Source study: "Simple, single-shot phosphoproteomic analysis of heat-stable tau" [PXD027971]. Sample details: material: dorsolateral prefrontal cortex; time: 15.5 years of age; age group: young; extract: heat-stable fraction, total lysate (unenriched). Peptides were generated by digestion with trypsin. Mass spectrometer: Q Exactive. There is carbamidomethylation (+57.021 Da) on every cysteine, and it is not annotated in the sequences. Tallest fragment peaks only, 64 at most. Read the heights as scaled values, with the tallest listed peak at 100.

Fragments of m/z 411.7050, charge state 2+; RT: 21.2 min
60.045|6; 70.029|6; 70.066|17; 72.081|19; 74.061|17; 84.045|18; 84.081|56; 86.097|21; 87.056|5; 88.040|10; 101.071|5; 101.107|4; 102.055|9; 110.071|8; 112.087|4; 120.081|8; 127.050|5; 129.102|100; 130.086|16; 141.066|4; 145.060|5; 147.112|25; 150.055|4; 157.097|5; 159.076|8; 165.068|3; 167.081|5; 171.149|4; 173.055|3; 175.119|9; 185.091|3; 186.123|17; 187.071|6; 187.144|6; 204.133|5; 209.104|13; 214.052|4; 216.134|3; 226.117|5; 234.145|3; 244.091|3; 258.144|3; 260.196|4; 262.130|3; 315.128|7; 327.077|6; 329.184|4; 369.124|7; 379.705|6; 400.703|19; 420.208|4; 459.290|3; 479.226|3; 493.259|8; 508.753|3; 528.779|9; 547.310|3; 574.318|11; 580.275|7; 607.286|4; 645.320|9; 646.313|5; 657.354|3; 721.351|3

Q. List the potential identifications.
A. TM(ox)DQALK
How sure: 0.99

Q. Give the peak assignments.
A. 147.112 = y1, 260.196 = y2, 459.290 = y4, 574.318 = y5, 721.351 = y6, 129.102 = y1-18, 130.086 = y1-17, 657.354 = y6-64, 185.091 = b2-64, 74.061 = a1, 379.705 = parent-64^2+, 84.045 = immonium Q-17, 84.081 = immonium K-17, 86.097 = immonium L/I, 88.040 = immonium D, 101.071 = immonium Q, 101.107 = immonium K